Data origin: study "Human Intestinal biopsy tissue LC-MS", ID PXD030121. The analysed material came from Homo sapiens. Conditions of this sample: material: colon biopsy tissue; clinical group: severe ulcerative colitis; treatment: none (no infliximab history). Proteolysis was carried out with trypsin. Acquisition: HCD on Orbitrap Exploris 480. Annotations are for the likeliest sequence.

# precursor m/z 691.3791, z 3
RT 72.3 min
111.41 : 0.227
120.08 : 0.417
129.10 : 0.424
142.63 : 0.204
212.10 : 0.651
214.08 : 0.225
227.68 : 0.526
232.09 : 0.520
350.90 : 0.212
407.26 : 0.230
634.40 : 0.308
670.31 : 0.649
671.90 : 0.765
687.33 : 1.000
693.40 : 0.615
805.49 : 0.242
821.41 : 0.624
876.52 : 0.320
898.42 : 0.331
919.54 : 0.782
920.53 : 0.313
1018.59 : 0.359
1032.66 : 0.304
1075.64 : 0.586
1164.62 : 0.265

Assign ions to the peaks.
120.08 [imm. F], 129.10 [y1-H2O+], 212.10 [internal PN], 214.08 [b3-H2O+], 232.09 [b3+], 407.26 [y3+], 634.40 [y5+], 670.31 [b7-NH3+], 687.33 [b7+], 693.40 [y12++], 805.49 [y6+], 898.42 [b9+], 919.54 [y7+], 1018.59 [y8+], 1075.64 [y9+]

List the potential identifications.
SGSLENVPNVGVNK[+43.0058]NIFLK, fairly high

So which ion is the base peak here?
m/z 687.33: b7+, the first 7 residues (SGSLENV), charge 1+.

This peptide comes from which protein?
Biliverdin reductase A (BLVRA, P53004), residues 235 to 253.

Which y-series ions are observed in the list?
y3, y5, y6, y7, y8, y9 and y12.

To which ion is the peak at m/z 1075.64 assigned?
The identity of the m/z 1075.64 peak is y9+: the last 9 residues (GVNKNIFLK), charge 1+.